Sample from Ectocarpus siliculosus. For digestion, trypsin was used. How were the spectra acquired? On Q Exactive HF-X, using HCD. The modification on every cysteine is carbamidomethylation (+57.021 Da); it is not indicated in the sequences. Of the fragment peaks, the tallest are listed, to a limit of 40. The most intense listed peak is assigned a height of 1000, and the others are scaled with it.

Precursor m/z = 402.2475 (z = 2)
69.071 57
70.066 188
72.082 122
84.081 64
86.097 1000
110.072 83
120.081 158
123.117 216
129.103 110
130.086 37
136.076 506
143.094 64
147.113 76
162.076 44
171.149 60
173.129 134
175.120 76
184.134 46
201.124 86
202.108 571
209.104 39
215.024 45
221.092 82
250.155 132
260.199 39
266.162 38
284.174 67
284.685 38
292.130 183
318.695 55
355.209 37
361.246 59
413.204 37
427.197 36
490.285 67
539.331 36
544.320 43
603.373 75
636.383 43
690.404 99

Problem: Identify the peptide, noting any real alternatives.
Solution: ISIETLK
Confidence: confident
Runners-up: n/a

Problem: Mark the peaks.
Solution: 147.113 = y1, 260.199 = y2, 361.246 = y3, 490.285 = y4, 603.373 = y5, 690.404 = y6, 201.124 = b2, 129.103 = y1-18, 130.086 = y1-17, 173.129 = a2, 84.081 = imm K-17, 86.097 = imm L/I

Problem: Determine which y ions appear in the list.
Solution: y1, y2, y3, y4, y5 and y6.

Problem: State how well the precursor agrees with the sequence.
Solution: The expected m/z is 402.2473, making the error +0.5 ppm.